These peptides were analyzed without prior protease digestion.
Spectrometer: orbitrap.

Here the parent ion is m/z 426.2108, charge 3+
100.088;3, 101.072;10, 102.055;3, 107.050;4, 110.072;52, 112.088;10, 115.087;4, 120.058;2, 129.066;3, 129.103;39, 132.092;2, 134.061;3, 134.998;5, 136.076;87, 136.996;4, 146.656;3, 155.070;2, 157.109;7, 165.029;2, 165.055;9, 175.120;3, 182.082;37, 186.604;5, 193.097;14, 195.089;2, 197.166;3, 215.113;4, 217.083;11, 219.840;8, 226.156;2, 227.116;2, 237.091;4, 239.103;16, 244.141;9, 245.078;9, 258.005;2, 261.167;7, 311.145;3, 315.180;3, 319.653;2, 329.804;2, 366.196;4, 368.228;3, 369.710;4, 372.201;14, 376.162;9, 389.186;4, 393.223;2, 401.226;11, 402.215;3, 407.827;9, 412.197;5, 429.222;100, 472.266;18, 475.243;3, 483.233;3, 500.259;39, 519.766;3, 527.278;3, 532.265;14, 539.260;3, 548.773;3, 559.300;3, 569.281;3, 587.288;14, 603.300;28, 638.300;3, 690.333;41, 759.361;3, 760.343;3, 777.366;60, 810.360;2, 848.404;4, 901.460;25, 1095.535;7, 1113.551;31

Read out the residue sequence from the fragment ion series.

Given a precursor m/z of 426.2108 and a charge of 3+, the neutral mass equals 1275.611 Da.

y series read C-terminus first; origin at water plus a proton (19.018):
y1 182.082: +163.064 = Y
y2 239.103: +57.021 = G
y3 376.162: +137.059 = H
y4 532.265: +156.103 = R
y5 603.300: +71.035 = A
y6 690.333: +87.033 = S
y7 777.366: +87.033 = S
y8 848.404: +71.038 = A
Going from the last y ion to the whole peptide (MH+): 428.21 = a gap that this step does not resolve

In the b series, reading runs from the N-terminus and begins at a proton (1.007):
b2 244.141: +243.134 = possibly D + K, or R + S (order not shown)
b3 372.201: +128.060 = Q
b4 429.222: +57.021 = G
b5 500.259: +71.037 = A
b6 587.288: +87.029 = S
b ion 901.460: +314.172 = possibly K + W (order not shown)
b ion 1095.535: +194.075 = possibly G + H (order not shown)
Delta (MH+ - H2O - last b): 163.07 = Y

So far the sequence reads [243.134]QGASSARHGY, with masses in place of the unread parts.

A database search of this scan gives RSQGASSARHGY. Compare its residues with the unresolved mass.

243.134 = RS (calculated 243.133)
The whole peptide comes to 1275.607 Da, against 1275.611 measured.

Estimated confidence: near certain, 99%
What each peak is:
182.082 y1
239.103 y2
376.162 y3
532.265 y4
603.300 y5
690.333 y6
777.366 y7
389.186 y7^2
848.404 y8
244.141 b2
372.201 b3
186.604 b3^2
429.222 b4
215.113 b4^2
500.259 b5
587.288 b6
901.460 b9
519.766 b10^2
1095.535 b11
759.361 y7-H2O
760.343 y7-NH3
227.116 b2-NH3
412.197 b4-NH3
483.233 b5-NH3
569.281 b6-H2O
401.226 a4
472.266 a5
559.300 a6
129.066 int GA
195.089 int HG
315.180 int SAR
101.072 imm(Q)
110.072 imm(H)
112.088 imm(R-NH3)
136.076 imm(Y)